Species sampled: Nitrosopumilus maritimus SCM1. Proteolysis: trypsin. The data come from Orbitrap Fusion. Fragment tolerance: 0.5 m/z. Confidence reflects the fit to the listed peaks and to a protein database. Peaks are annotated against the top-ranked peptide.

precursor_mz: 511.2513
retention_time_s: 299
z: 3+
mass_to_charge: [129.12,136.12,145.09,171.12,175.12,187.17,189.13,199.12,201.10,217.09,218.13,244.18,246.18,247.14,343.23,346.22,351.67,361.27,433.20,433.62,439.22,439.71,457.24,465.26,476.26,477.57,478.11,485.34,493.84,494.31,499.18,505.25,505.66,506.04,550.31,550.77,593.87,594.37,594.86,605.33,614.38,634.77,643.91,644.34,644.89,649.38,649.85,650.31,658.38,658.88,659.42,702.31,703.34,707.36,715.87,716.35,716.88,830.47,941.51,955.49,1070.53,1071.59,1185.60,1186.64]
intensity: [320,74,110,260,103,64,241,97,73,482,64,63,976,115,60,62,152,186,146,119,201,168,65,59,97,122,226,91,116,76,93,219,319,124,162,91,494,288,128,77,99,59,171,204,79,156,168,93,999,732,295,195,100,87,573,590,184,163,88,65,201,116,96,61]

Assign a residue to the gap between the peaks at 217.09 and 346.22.
Measured gap 129.13 versus residue mass 129.04: a match to glutamate (E).

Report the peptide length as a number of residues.
The peptide is 13 residues long.

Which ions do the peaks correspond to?
175.12 = y1; 189.13 = a2; 199.12 = b2-H2O; 217.09 = b2; 246.18 = y2; 346.22 = b3; 351.67 = y6++ or b6++; 361.27 = y3; 433.20 = b4; 476.26 = y4; 493.84 = y8++; 505.66 = precursor-H2O+++; 550.31 = y9++; 593.87 = y10++; 605.33 = y5; 634.77 = b11-H2O++; 643.91 = b11++; 649.38 = y11-H2O++; 658.38 = y11++; 702.31 = y6 or b6; 715.87 = y12++; 830.47 = y7 or b7

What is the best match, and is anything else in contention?
TDESIRKPEDDAR
Est. probability: 0.99

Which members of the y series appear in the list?
y1, y2, y3, y4, y5, y8, y9, y10, y11 and y12.